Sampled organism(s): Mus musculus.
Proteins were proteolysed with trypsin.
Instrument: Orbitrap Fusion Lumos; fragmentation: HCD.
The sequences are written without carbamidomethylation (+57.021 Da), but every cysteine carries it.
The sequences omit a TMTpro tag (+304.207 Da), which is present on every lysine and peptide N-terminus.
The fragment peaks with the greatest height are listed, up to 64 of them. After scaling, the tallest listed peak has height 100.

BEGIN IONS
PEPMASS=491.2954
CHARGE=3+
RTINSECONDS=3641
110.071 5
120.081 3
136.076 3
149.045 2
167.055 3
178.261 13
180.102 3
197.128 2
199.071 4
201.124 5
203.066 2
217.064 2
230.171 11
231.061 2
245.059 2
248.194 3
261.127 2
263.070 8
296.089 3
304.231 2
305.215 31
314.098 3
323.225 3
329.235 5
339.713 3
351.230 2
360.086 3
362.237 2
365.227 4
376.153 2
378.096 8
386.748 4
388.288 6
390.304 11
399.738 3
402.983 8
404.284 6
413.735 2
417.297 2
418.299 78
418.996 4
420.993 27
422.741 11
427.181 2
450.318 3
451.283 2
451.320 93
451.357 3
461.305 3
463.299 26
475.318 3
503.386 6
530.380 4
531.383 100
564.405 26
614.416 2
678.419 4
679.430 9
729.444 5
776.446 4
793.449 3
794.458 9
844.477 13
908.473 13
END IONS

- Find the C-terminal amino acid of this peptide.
  K = lysine.

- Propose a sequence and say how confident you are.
  1) LLM[+15.9949]DDLK (very high, 99%)

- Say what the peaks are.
  203.07 -> internal DD-CO, 231.06 -> internal DD, 261.13 -> internal LM[+15.9949], 263.07 -> internal M[+15.9949]D, 305.22 -> tag ion, 376.15 -> internal LM[+15.9949]D, 378.10 -> internal M[+15.9949]DD, 390.30 -> a1+, 418.30 -> b1+, 451.32 -> y1+, 503.39 -> a2+, 531.38 -> b2+, 564.41 -> y2+, 614.42 -> b3-CH4SO+, 678.42 -> b3+, 679.43 -> y3+, 729.44 -> b4-CH4SO+, 776.45 -> y4-H2O+, 793.45 -> b4+, 794.46 -> y4+, 844.48 -> b5-CH4SO+, 908.47 -> b5+